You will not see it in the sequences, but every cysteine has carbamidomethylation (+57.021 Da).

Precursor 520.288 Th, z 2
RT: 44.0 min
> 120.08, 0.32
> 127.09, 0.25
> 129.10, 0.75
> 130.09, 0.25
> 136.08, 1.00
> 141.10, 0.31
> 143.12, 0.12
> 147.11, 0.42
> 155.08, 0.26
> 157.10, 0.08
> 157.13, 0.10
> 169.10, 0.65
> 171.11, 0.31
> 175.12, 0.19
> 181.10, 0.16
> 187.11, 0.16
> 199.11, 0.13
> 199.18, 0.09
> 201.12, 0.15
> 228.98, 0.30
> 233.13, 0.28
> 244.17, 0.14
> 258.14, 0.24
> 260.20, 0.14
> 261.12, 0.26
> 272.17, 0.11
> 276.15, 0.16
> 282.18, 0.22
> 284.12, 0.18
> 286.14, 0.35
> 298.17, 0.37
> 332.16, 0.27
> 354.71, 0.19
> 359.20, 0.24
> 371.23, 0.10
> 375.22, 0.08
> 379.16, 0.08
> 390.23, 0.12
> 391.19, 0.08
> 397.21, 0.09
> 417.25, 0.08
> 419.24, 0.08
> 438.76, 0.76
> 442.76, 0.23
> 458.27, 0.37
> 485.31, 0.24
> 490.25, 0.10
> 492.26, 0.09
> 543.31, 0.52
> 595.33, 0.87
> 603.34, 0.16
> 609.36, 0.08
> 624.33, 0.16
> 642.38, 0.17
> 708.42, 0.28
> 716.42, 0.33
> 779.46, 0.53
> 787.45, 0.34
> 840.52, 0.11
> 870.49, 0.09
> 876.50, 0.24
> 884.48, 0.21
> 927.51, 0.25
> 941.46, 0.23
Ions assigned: y1 +R = 175.12 | y2 +P = 272.17 | y3 +S = 359.20 | y4 +V = 458.27 | y5 +H = 595.33 | y5++ = 298.17 | y6 +I = 708.42 | y6++ = 354.71 | y7 +A = 779.46 | y7++ = 390.23 | y8 +P = 876.50 | y8++ = 438.76 | b2 +YP = 261.12 | b3 +A = 332.16 | a2 = 233.13 | internal PAI = 282.18 | internal PAIH = 419.24 | immonium Y = 136.08
Best match: YPAIHVSPR
ID confidence: almost certain, 99%
Mods: none
Formula: C48H74N14O12
Monoisotopic mass: 1038.5611 Da
Bonds covered: 8 of 8
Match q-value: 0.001
Measured neutral mass: 1038.561 Da
Order not fixed by the main ion series: none

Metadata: The sample: organism: Metallosphaera javensis; material: whole cells; treatment: none (host monoculture). The digest was prepared with trypsin. Instrument: Orbitrap Exploris 480, HCD.